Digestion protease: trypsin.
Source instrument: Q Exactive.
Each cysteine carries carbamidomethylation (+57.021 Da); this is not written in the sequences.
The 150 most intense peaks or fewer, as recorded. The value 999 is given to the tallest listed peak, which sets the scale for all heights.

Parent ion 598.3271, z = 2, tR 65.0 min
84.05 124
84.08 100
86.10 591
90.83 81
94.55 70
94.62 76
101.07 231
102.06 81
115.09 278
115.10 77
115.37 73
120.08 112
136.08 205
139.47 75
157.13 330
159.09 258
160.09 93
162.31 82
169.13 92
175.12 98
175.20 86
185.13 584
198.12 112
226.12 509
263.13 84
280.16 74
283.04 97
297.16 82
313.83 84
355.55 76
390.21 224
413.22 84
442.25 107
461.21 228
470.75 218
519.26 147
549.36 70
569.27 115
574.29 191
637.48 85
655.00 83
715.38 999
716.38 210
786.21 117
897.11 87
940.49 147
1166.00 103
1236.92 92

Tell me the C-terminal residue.
Lysine (K)

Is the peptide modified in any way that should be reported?
The answer is no.

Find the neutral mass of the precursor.
That works out to 1194.640 Da: (m/z − 1.00728) × 2.

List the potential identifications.
LAAPQPVEGWK, near certain

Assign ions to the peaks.
imm E-H2O 84.05; imm K-NH3 84.08; imm L/I 86.10; imm Q 101.07; imm E 102.06; a2 157.13; imm W 159.09; b2 185.13; PQ-CO internal 198.12; PQ internal 226.12; APQ internal 297.16; y3 390.21; y7-H2O²⁺ 413.22; y8²⁺ 470.75; y4 519.26; PVEGW internal 569.27; y6 715.38; y6 iso1 716.38; y8 940.49

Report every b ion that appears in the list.
b2.

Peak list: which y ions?
y3, y4, y6 and y8.

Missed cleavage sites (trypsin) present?
Zero missed sites.